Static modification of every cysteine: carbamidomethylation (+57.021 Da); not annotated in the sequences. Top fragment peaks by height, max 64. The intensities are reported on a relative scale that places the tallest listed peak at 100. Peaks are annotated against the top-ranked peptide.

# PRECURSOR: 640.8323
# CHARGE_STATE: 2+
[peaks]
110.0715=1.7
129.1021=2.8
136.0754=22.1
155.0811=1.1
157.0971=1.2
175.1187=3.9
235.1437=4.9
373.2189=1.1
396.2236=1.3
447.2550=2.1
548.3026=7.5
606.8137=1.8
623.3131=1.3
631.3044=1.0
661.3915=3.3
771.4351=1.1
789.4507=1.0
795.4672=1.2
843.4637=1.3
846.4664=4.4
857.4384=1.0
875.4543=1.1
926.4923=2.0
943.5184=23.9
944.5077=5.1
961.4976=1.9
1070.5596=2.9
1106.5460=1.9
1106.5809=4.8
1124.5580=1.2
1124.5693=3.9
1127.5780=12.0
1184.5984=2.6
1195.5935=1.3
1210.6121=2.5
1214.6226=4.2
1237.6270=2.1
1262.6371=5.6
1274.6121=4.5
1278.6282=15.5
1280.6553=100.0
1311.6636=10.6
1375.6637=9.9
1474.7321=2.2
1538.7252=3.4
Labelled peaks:
precursor: 1280.6553
imm(Y): 136.0754
y1: 175.1187
y9: 1124.5693
a2: 129.1021
y8: 961.4976
b10: 1106.5460
b2: 157.0971
y6^2+: 373.2189
y7-NH3: 857.4384
Top candidate: GVYSEETLRAR, probable
Modified residues: none
Elemental formula: C54H89N17O19
Bond coverage: 4 of 10
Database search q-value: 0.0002
Stretches of unproven order: G1-V2, S4-E5, E6-A10

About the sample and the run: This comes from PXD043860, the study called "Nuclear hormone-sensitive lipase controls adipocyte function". Species sampled: Homo sapiens. The protein sample was treated with trypsin for digestion. MS/MS acquired on Q Exactive. Charge deconvolution was applied to those fragments whose charge was readable.